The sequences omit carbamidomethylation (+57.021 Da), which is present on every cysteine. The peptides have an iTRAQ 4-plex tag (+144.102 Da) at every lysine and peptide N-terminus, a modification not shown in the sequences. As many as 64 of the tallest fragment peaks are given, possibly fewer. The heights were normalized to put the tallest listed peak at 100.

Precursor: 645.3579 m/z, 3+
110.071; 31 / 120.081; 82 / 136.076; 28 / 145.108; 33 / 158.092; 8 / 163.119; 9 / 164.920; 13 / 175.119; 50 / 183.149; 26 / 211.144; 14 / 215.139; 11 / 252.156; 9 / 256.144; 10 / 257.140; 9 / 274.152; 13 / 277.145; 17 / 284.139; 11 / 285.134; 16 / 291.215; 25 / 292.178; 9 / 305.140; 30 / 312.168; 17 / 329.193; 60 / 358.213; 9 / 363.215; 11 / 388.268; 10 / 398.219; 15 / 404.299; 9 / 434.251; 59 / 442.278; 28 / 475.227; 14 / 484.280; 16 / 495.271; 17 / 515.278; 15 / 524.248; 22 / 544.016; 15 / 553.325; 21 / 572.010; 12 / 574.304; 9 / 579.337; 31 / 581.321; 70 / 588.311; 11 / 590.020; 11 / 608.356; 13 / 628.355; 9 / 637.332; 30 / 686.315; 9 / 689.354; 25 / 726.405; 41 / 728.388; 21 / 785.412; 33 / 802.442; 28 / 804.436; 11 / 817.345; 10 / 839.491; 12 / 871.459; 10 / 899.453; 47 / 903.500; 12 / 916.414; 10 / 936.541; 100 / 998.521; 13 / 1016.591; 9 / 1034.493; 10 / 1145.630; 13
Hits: {"FAAFFGNVPIFHIPGR": 0.99}
Modified residues: only the fixed ones; Formula: C93[13C]3H136N23[15N]O19; Precursor mass error: +1.8 ppm; Explained intensity: 65%; Order not shown by the fragments: P14-G15
Assignments: 110.071 -> imm. H, 120.081 -> imm. F, 145.108 -> intact tag, 158.092 -> y_1-NH3, 175.119 -> y_1, 183.149 -> PI-CO internal, 211.144 -> PI internal, 257.140 -> FH-CO internal, 285.134 -> FH internal, 292.178 -> b_1, 312.168 -> y_3-NH3, 329.193 -> y_3, 358.213 -> PIF internal, 363.215 -> b_2, 398.219 -> IFH internal, 434.251 -> b_3, 442.278 -> y_4, 495.271 -> PIFH internal, 553.325 -> a_4, 579.337 -> y_5, 581.321 -> b_4, 608.356 -> PIFHI internal, 726.405 -> y_6, 728.388 -> b_5, 785.412 -> b_6, 839.491 -> y_7, 871.459 -> a_7, 899.453 -> b_7, 936.541 -> y_8, 998.521 -> b_8

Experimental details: Material from Mus musculus was analysed. Sample conditions: material: sperm; itraq mix: Cmtm4 knockout and wild type. The proteins underwent trypsin digestion. Acquisition instrument: Q Exactive.